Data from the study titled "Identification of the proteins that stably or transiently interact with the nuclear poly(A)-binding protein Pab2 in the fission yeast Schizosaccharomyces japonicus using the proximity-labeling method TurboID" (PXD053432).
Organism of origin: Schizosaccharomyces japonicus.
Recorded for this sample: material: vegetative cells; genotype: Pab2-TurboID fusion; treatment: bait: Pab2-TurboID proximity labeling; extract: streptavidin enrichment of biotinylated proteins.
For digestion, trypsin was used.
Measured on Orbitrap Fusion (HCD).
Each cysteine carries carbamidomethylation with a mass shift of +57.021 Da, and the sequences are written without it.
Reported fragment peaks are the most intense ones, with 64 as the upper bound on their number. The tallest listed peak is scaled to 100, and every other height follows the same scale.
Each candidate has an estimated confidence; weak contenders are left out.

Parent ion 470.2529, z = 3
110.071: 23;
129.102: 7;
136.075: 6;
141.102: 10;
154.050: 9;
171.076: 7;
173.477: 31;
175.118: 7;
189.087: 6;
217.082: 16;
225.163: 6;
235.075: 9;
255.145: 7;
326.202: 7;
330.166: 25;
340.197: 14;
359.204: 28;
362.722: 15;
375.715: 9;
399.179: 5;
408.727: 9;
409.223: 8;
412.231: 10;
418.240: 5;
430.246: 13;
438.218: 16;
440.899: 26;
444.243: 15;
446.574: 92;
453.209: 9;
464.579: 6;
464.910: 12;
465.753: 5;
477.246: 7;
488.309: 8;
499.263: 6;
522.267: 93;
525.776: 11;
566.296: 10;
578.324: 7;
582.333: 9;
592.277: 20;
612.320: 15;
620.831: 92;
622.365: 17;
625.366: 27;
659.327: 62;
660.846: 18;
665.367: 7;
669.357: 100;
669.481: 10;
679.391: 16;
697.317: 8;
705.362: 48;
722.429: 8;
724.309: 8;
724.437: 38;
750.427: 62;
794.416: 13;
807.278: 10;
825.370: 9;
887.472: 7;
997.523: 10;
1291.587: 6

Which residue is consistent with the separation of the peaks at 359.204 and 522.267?
With a residue mass of 163.063, tyrosine (Y) matches the gap of 163.063.

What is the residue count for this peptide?
Length: 12 residues.

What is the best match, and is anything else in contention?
{"APSRPIQHYSPR": 0.99}

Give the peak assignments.
669.36 = y11++, 522.27 = y4, 446.57 = y11+++, 620.83 = y10++, 659.33 = y5, 750.43 = b7, 359.20 = y3, 330.17 = y5++, 110.07 = immonium H, 660.85 = y11-NH3++, 622.37 = b6, 679.39 = PSRPIQ internal, 444.24 = b8++, 612.32 = y10-NH3++, 525.78 = b9++, 997.52 = y8, 412.23 = b4, 141.10 = a2, 375.72 = b7++, 722.43 = a7, 255.15 = b5++, 175.12 = y1, 499.26 = y8++, 464.58 = p-NH3+++, 136.08 = immonium Y